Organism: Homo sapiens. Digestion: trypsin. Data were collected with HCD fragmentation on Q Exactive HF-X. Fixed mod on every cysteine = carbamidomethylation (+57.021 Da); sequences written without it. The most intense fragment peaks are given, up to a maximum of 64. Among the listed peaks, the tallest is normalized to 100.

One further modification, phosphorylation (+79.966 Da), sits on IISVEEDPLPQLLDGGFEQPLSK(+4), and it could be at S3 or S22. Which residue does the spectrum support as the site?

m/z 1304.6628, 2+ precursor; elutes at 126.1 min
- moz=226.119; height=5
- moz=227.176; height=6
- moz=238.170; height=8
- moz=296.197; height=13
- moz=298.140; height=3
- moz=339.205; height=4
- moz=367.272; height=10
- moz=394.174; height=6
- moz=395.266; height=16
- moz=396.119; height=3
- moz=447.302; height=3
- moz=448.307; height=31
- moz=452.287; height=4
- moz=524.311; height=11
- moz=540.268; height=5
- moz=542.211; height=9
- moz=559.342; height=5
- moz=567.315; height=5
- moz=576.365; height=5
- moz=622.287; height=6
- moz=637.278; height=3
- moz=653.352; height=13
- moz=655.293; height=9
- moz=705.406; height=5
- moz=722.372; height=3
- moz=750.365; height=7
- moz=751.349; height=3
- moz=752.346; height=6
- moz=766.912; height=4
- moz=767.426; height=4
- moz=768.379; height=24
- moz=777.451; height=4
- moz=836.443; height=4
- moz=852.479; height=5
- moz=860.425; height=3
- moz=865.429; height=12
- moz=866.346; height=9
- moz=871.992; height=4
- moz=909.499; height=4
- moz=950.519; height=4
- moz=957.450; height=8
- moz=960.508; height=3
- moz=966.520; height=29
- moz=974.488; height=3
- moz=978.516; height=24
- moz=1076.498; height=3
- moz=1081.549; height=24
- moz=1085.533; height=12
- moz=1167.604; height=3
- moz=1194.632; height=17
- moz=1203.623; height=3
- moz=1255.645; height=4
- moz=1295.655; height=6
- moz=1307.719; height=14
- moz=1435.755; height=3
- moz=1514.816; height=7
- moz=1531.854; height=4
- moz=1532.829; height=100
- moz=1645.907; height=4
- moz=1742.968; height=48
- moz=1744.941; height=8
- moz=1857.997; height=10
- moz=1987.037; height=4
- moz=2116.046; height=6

ion(s): y4 at 448.307, y14 at 1532.829 and y16 at 1742.968 | fits: S3 | does not fit: S22. The site is S3, and the peptide is written IIS(ph)VEEDPLPQLLDGGFEQPLSK(+4).

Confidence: 99%
Peak identities: 226.119 int(PQ); 227.176 b2; 238.170 y2; 296.197 b3-H3PO4; 339.205 int(LPQ); 394.174 b3; 395.266 b4-H3PO4; 396.119 int(S(ph)VE); 448.307 y4; 452.287 int(LPQL); 524.311 b5-H3PO4; 559.342 y5-NH3; 567.315 int(PQLLD); 576.365 y5; 622.287 b5; 653.352 b6-H3PO4; 705.406 y6; 766.912 y14(2+); 768.379 b7-H3PO4; 852.479 y7; 865.429 b8-H3PO4; 866.346 b7; 871.992 y16(2+); 909.499 y8; 966.520 y9; 978.516 b9-H3PO4; 1076.498 b9; 1081.549 y10; 1194.632 y11; 1203.623 b11-H3PO4; 1295.655 precursor-H2O(2+); 1307.719 y12; 1514.816 y14-H2O; 1532.829 y14; 1645.907 y15; 1742.968 y16; 1857.997 y17; 1987.037 y18